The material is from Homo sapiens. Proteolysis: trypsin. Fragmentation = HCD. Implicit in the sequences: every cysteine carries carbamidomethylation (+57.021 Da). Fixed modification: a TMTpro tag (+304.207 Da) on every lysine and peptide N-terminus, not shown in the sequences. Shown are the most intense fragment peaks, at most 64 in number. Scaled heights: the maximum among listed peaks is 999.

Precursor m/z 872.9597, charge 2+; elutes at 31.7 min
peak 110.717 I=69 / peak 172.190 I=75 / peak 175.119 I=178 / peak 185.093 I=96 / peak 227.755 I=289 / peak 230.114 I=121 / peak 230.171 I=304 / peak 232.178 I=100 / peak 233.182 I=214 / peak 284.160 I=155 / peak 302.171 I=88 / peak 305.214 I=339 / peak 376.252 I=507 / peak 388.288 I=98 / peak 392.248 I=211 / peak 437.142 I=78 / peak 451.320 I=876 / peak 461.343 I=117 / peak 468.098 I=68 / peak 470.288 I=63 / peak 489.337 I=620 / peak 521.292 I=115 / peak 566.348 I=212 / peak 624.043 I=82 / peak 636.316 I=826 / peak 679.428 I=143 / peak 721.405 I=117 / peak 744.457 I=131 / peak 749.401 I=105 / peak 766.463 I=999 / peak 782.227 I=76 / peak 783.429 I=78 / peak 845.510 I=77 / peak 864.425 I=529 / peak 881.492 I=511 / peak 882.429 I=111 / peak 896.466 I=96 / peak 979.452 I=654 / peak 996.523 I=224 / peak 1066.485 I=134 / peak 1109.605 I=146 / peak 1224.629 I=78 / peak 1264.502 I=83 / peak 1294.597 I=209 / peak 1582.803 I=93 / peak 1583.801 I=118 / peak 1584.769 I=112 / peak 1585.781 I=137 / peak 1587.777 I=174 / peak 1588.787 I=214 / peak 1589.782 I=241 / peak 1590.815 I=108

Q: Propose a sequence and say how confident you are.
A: SEDLDN[Deamidated]SIDK
Confidence: 0.99
Other candidates: -

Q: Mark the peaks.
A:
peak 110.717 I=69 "?" / peak 172.190 I=75 "?" / peak 175.119 I=178 "?" / peak 185.093 I=96 "?" / peak 227.755 I=289 "?" / peak 230.114 I=121 "?" / peak 230.171 I=304 "?" / peak 232.178 I=100 "?" / peak 233.182 I=214 "?" / peak 284.160 I=155 "?" / peak 302.171 I=88 "?" / peak 305.214 I=339 "cleaved tag" / peak 376.252 I=507 "?" / peak 388.288 I=98 "?" / peak 392.248 I=211 "b1" / peak 437.142 I=78 "?" / peak 451.320 I=876 "y1" / peak 461.343 I=117 "?" / peak 468.098 I=68 "?" / peak 470.288 I=63 "?" / peak 489.337 I=620 "?" / peak 521.292 I=115 "b2" / peak 566.348 I=212 "y2" / peak 624.043 I=82 "?" / peak 636.316 I=826 "b3" / peak 679.428 I=143 "y3" / peak 721.405 I=117 "a4" / peak 744.457 I=131 "?" / peak 749.401 I=105 "b4" / peak 766.463 I=999 "y4" / peak 782.227 I=76 "?" / peak 783.429 I=78 "?" / peak 845.510 I=77 "?" / peak 864.425 I=529 "b5" / peak 881.492 I=511 "y5" / peak 882.429 I=111 "?" / peak 896.466 I=96 "?" / peak 979.452 I=654 "b6" / peak 996.523 I=224 "y6" / peak 1066.485 I=134 "b7" / peak 1109.605 I=146 "y7" / peak 1224.629 I=78 "y8" / peak 1264.502 I=83 "?" / peak 1294.597 I=209 "b9" / peak 1582.803 I=93 "?" / peak 1583.801 I=118 "?" / peak 1584.769 I=112 "?" / peak 1585.781 I=137 "?" / peak 1587.777 I=174 "?" / peak 1588.787 I=214 "?" / peak 1589.782 I=241 "?" / peak 1590.815 I=108 "?"

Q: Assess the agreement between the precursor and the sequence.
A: Calculated m/z 872.9585 implies an error of +1.4 ppm.

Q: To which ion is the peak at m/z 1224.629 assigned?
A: m/z: 1224.629 | Ion: y8 | Description: the last 8 residues (DLDNSIDK), charge 1+